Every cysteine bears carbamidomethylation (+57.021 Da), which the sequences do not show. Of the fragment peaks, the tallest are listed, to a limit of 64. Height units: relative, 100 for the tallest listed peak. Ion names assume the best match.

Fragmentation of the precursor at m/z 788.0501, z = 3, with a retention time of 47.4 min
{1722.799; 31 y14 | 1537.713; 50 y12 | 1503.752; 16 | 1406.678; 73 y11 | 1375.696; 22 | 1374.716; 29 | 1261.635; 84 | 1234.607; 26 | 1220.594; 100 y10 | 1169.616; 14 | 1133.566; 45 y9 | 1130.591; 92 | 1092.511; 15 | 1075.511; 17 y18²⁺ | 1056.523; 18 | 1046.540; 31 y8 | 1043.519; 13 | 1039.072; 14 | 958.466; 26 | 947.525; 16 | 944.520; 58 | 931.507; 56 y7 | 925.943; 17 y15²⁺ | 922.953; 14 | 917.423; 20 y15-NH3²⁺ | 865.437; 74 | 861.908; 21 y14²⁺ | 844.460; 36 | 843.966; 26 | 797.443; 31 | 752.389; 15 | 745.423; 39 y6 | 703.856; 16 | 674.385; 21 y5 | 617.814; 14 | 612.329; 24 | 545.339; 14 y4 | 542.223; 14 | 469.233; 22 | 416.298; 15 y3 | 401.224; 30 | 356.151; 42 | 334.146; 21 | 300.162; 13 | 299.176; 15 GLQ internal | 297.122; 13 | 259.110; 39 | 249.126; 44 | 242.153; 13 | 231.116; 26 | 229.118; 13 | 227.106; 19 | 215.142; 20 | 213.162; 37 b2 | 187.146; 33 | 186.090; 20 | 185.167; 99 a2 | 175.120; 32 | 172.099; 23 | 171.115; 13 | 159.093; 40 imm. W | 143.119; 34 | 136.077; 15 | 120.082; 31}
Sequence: LVEGLQGQMWSSDWAEELRK [90%]
Modifications: none
Elemental formula: C104H160N28O33S
Theoretical neutral mass: 2361.1423 Da
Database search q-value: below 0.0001
Precursor neutral mass: 2361.128 Da
Order not shown by the fragments: L1-V2, E3-L5, G7-Q8, L18-K20

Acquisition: Sample organism: Mus musculus. The study asks how amino acids regulate ammonia removal and shows that SIRT4 removes lysine carbamylation from ornithine transcarbamylase (OTC K307) to inactivate it. These two runs are carbamyl-lysine-enriched peptide analyses of mouse liver, used to screen for carbamylated proteins. Sample conditions: material: liver; extract: carbamyl-lysine peptide immunoenrichment. Enzymatic digestion was performed using trypsin. The measurements used Orbitrap Fusion Lumos as the mass spectrometer and HCD for fragmentation.